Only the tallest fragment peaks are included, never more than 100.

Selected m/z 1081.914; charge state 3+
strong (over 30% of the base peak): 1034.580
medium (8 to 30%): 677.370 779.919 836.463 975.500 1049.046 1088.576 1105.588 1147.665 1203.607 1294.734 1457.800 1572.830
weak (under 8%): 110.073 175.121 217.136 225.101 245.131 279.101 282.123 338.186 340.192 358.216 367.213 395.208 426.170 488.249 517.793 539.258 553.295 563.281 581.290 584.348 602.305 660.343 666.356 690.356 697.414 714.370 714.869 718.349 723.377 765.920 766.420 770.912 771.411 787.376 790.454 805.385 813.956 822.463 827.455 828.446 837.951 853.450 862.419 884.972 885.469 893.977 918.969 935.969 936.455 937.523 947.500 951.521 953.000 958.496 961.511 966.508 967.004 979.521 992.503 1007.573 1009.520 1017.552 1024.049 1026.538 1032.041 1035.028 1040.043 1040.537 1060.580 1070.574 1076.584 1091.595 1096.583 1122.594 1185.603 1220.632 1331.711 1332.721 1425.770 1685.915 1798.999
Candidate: HSGLWHSGLIDKNLIDYFIPFLPLEYR [firm, 99%]
Formula: C156H227N37O39
Species: Homo sapiens
Precursor neutral mass: 3242.720 Da
Ions assigned:
- imm(H), 110.073
- y1, 175.121
- int(PF-CO), 217.136
- b2, 225.101
- int(PF), 245.131
- int(DY), 279.101
- b3, 282.123
- y2, 338.186
- int(PLE), 340.192
- int(FIP), 358.216
- a4, 367.213
- b4, 395.208
- int(DYF), 426.170
- b9^2+, 488.249
- y8^2+, 517.793
- int(IDYF), 539.258
- a5, 553.295
- b5-H2O, 563.281
- b5, 581.290
- b11^2+, 602.305
- y5-NH3, 660.343
- b12^2+, 666.356
- y5, 677.370
- a6, 690.356
- b13-H2O^2+, 714.370
- b13-NH3^2+, 714.869
- b6, 718.349
- b13^2+, 723.377
- b14-H2O^2+, 770.912
- b14-NH3^2+, 771.411
- b14^2+, 779.919
- b7-H2O, 787.376
- y6, 790.454
- b7, 805.385
- b15-H2O^2+, 827.455
- b15^2+, 836.463
- b16-H2O^2+, 884.972
- b16-NH3^2+, 885.469
- b16^2+, 893.977
- y7, 937.523
- b17-H2O^2+, 966.508
- b17-NH3^2+, 967.004
- b17^2+, 975.500
- y8-NH3, 1017.552
- y8, 1034.580
- b18-H2O^2+, 1040.043
- b18-NH3^2+, 1040.537
- b18^2+, 1049.046
- a10, 1060.580
- b10-H2O, 1070.574
- b10, 1088.576
- b19-H2O^2+, 1096.583
- b19^2+, 1105.588
- y9, 1147.665
- b11-H2O, 1185.603
- b11, 1203.607
- y10, 1294.734
- b12, 1331.711
- b23^2+, 1332.721
- y11, 1457.800
- y12, 1572.830
- y13, 1685.915
- y14, 1798.999

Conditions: Derived from Homo sapiens. Digest: trypsin. Fragmentation method: HCD.